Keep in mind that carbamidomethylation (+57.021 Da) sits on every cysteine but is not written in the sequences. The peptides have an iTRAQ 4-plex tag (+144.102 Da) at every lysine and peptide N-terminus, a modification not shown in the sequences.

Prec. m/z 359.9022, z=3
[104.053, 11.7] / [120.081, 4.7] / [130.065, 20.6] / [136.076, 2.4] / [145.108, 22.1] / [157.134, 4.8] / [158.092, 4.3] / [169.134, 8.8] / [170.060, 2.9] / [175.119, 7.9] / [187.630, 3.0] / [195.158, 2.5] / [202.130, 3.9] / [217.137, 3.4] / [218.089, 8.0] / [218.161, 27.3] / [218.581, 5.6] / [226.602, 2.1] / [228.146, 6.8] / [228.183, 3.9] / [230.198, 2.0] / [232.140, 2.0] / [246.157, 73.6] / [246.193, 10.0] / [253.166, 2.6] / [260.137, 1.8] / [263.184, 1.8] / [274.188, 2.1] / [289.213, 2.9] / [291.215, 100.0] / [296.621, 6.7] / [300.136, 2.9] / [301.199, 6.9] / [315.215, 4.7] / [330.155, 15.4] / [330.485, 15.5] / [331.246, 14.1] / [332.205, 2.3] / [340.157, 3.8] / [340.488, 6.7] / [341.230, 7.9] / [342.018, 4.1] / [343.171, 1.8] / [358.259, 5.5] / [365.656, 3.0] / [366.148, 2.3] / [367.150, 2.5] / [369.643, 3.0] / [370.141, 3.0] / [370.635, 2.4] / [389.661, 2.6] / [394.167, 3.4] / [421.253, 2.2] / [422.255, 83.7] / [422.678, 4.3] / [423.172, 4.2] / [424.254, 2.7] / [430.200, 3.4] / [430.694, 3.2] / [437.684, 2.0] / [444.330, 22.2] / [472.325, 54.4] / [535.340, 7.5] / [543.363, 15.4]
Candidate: TILALMK (prob. 95%)
Modified residues: only the fixed ones
Chemical formula: C44[13C]6H92N10[15N]2O11S
Error: -2.2 ppm
Matched intensity: 65%
From protein: Annexin A11 (Anxa11, P97384)
Position in protein: 263-269
Species: Mus musculus
Matched peaks:
ion	m/z
y1	291.215
y2	422.255
b1	246.157
b3	472.325
a1	218.161
a3	444.330
tag ion	145.108
b4	543.363
a2	331.246
imm M	104.053
b2-H2O	341.230
y3	535.340
y1-NH3	274.188

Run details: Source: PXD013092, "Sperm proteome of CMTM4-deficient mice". The specimen is from Mus musculus. Sample conditions: material: sperm; itraq mix: Cmtm4 knockout and wild type. The digest was prepared with trypsin. Analysis was carried out on Q Exactive.